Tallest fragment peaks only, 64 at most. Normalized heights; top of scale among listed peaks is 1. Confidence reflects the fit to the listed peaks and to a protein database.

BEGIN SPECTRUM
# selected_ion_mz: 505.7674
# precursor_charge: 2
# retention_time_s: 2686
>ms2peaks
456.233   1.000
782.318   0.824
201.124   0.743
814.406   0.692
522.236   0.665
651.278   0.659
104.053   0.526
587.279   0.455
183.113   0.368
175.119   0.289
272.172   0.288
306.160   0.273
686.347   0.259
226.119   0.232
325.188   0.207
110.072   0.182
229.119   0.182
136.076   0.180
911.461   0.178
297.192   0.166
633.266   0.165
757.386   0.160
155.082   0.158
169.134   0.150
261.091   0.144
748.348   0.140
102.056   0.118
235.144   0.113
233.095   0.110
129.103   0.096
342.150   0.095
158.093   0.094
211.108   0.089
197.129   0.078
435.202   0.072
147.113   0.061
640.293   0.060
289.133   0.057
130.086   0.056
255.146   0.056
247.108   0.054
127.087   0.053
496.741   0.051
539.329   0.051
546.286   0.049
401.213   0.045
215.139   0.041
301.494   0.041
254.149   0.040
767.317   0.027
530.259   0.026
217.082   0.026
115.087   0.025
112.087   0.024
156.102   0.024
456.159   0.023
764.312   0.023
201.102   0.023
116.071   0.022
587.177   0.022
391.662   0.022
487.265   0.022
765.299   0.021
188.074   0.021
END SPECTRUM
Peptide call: VPGAVGEEPR [0.99]
Mods: none
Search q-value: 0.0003
Source protein: Solute carrier family 12 member 2 (SLC12A2, F1NR57)
Location: 19-28
Protein's organism: Gallus gallus
Observed mass: 1009.520 Da
Order not shown by the fragments: none
Annotation:
y_1: 175.12
y_2: 272.17
y_3: 401.21
y_4: 530.26
y_5: 587.28
y_6: 686.35
y_7: 757.39
y_8: 814.41
y_9: 911.46
y_9(2+): 456.23
b_2: 197.13
b_3: 254.15
b_4: 325.19
y_1-NH3: 158.09
y_2-NH3: 255.15
a_2: 169.13
a_4: 297.19
PGA internal: 226.12
imm E: 102.06
imm R-NH3: 112.09

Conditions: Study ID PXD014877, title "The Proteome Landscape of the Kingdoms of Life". Experimental condition: organism: Gallus gallus; fraction: high-pH fraction 7. Digestion was done with trypsin. Fragmentation by HCD; spectra measured on Q Exactive.